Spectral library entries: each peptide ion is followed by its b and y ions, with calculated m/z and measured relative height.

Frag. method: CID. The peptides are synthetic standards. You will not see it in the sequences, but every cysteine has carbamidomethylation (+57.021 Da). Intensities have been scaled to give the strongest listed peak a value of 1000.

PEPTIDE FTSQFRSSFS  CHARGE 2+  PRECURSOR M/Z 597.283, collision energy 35
(249.123,282) b(2)
(253.118,230) y(2)
(292.145,6) y(5)++
(336.155,14) b(3)
(340.150,20) y(3)
(365.680,4) y(6)++
(384.195,2) b(6)++
(427.182,88) y(4)
(429.709,20) y(7)++
(464.214,740) b(4)
(471.227,64) b(8)++
(473.225,210) y(8)++
(523.749,99) y(9)++
(544.762,773) b(9)++
(583.283,354) y(5)
(611.282,67) b(5)
(730.352,485) y(6)
(767.383,255) b(6)
(854.416,111) b(7)
(858.410,196) y(7)
(941.448,495) b(8)
(945.442,1000) y(8)
(1046.490,57) y(9)
(1088.516,52) b(9)

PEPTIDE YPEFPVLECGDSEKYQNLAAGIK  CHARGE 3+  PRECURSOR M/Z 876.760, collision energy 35
(260.197,1) y(2)
(261.123,17) b(2)
(317.218,6) y(3)
(388.255,11) y(4)
(390.166,38) b(3)
(407.743,2) y(8)++
(459.293,15) y(5)
(489.274,7) y(9)++
(537.234,70) b(4)
(553.322,23) y(10)++
(572.377,9) y(6)
(617.843,3) y(11)++
(634.287,4) b(5)
(661.359,61) y(12)++
(686.420,23) y(7)
(718.873,6) y(13)++
(733.356,17) b(6)
(747.383,66) y(14)++
(814.478,28) y(8)
(826.369,7) b(14)++
(827.399,72) y(15)++
(846.440,35) b(7)
(891.920,40) y(16)++
(907.901,7) b(15)++
(948.462,81) y(17)++
(975.482,21) b(8)
(977.541,57) y(9)
(997.996,39) y(18)++
(1028.952,8) b(17)++
(1046.523,1000) y(19)++
(1105.636,17) y(10)
(1120.057,271) y(20)++
(1121.012,135) b(19)++
(1135.513,5) b(9)
(1184.578,231) y(21)++
(1185.041,231) b(21)++
(1192.534,4) b(10)
(1233.104,35) y(22)++
(1241.583,7) b(22)++
(1307.561,24) b(11)
(1321.711,13) y(12)
(1436.738,1) y(13)
(1493.759,6) y(14)
(1523.636,16) b(13)
(1651.731,2) b(14)
(1653.790,4) y(15)
(1782.833,1) y(16)
(1895.917,1) y(17)

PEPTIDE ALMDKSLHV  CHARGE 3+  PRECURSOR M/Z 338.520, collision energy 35
(118.086,26) y(1)
(128.076,1) y(2)++
(185.128,95) b(2)
(228.134,9) y(4)++
(255.145,20) y(2)
(280.149,67) b(5)++
(292.182,31) y(5)++
(316.169,35) b(3)
(323.665,47) b(6)++
(349.695,19) y(6)++
(368.229,6) y(3)
(380.207,5) b(7)++
(415.215,1000) y(7)++
(431.196,6) b(4)
(448.737,67) b(8)++
(455.261,7) y(4)
(471.758,130) y(8)++
(559.291,28) b(5)
(583.356,4) y(5)
(698.383,2) y(6)

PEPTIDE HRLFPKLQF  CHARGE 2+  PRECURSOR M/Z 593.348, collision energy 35
(166.086,5) y(1)
(268.166,31) y(4)++
(294.145,404) y(2)
(294.167,404) b(2)
(326.190,25) b(5)++
(390.226,54) y(6)++
(390.237,54) b(6)++
(407.229,260) y(3)
(407.251,260) b(3)
(446.768,222) y(7)++
(446.779,222) b(7)++
(510.809,1000) b(8)++
(524.819,40) y(8)++
(535.324,258) y(4)
(554.320,438) b(4)
(632.377,204) y(5)
(651.373,64) b(5)
(779.445,297) y(6)
(779.468,297) b(6)
(892.529,363) y(7)
(892.552,363) b(7)
(1020.610,83) b(8)
(1048.630,5) y(8)

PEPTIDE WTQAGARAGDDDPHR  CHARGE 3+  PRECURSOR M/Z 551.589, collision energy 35
(175.119,37) y(1)
(205.119,56) y(3)++
(262.632,36) y(4)++
(288.134,148) b(2)
(312.178,30) y(2)
(320.146,26) y(5)++
(377.659,77) y(6)++
(386.198,52) b(7)++
(409.231,297) y(3)
(416.193,50) b(3)
(450.228,165) b(9)++
(487.230,185) b(4)
(507.741,221) b(10)++
(519.739,988) y(9)++
(524.258,205) y(4)
(555.258,23) y(10)++
(565.255,89) b(11)++
(583.768,398) y(11)++
(615.289,50) b(6)
(619.287,434) y(12)++
(622.768,178) b(12)++
(639.284,159) y(5)
(683.316,1000) y(13)++
(733.840,239) y(14)++
(754.311,131) y(6)
(771.390,31) b(7)
(811.333,33) y(7)
(842.427,55) b(8)
(882.370,23) y(8)
(899.448,43) b(9)
(1014.475,7) b(10)
(1038.471,3) y(9)
(1129.502,8) b(11)
(1244.529,8) b(12)